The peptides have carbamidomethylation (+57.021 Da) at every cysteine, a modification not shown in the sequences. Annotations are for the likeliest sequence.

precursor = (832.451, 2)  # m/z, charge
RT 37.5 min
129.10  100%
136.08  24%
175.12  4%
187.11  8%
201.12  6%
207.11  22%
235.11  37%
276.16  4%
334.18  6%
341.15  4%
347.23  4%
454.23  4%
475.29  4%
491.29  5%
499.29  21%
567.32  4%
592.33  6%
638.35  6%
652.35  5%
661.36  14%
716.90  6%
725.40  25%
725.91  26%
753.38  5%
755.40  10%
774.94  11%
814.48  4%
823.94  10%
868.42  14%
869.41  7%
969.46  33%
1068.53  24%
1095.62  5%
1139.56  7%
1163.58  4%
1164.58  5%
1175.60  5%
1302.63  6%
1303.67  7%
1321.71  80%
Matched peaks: y2 (276.16), y4 (491.29), y5 (592.33), y6 (755.40), y9 (1095.62), y11 (1321.71), y11^2 (661.36), y12^2 (725.40), y13^2 (774.94), y1-H2O (129.10), y11-H2O^2 (652.35), y12-NH3^2 (716.90), a2 (187.11), parent-NH3^2 (823.94), internal PEN (341.15), internal PENL (454.23), internal PENLL (567.32), imm Y (136.08), y12^2+i (725.91)
Peptide matches:
1. DVKPENLLYTSKEK 0.99
Molecular formula: C74H122N18O25
Calculated monoisotopic mass: 1662.8829 Da
Share of listed intensity explained: 60%
Protein: MAP kinase-activated protein kinase 3 (MAPKAPK3, Q16644)
Taxon: Homo sapiens
Measured neutral mass: 1662.887 Da
Stretches of unproven order: P4-E5, N6-L8, S11-K12, E13-K14

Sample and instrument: Biological source: Homo sapiens. Protein cleavage by trypsin. Fragmentation technique: HCD.